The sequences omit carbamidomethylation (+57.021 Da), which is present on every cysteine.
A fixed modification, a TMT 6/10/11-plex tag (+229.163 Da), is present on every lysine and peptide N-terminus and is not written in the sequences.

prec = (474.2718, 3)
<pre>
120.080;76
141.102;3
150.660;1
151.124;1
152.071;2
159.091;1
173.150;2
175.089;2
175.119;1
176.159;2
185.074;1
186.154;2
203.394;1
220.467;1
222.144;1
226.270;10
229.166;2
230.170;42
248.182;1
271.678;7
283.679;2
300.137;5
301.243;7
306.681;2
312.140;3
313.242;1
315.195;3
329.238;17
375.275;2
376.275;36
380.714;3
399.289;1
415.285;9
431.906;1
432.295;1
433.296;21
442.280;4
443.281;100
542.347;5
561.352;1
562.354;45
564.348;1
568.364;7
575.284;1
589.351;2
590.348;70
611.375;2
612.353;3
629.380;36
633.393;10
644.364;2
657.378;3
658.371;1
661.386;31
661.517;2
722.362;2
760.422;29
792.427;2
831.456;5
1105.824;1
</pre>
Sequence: VNFAMN[-17.0265]VGK
ID confidence: medium
Peaks accounted for:
<pre>
120.080;76 immonium F
141.102;3 ?
150.660;1 ?
151.124;1 ?
152.071;2 ?
159.091;1 ?
173.150;2 ?
175.089;2 ?
175.119;1 ?
176.159;2 ?
185.074;1 ?
186.154;2 ?
203.394;1 ?
220.467;1 ?
222.144;1 ?
226.270;10 ?
229.166;2 ?
230.170;42 cleaved tag
248.182;1 ?
271.678;7 ?
283.679;2 ?
300.137;5 ?
301.243;7 a(1)
306.681;2 y(4)-NH3^2+
312.140;3 ?
313.242;1 ?
315.195;3 y(4)^2+
329.238;17 b(1)
375.275;2 ?
376.275;36 y(1)
380.714;3 y(5)^2+
399.289;1 ?
415.285;9 a(2)
431.906;1 ?
432.295;1 ?
433.296;21 y(2)
442.280;4 ?
443.281;100 b(2)
542.347;5 ?
561.352;1 ?
562.354;45 a(3)
564.348;1 ?
568.364;7 ?
575.284;1 ?
589.351;2 ?
590.348;70 b(3)
611.375;2 ?
612.353;3 y(4)-NH3
629.380;36 y(4)
633.393;10 a(4)
644.364;2 b(4)-NH3
657.378;3 ?
658.371;1 ?
661.386;31 b(4)
661.517;2 ?
722.362;2 ?
760.422;29 y(5)
792.427;2 b(5)
831.456;5 y(6)
1105.824;1 ?
</pre>

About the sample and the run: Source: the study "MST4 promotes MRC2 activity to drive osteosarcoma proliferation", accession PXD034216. The sample was taken from Homo sapiens. Conditions of this sample: strain: SaOS-2; material: osteosarcoma cells; tmt mix: MST4 overexpression and empty vector control, three replicates each. Enzyme used for proteolysis: trypsin. Spectra from Orbitrap Fusion, fragmentation method HCD.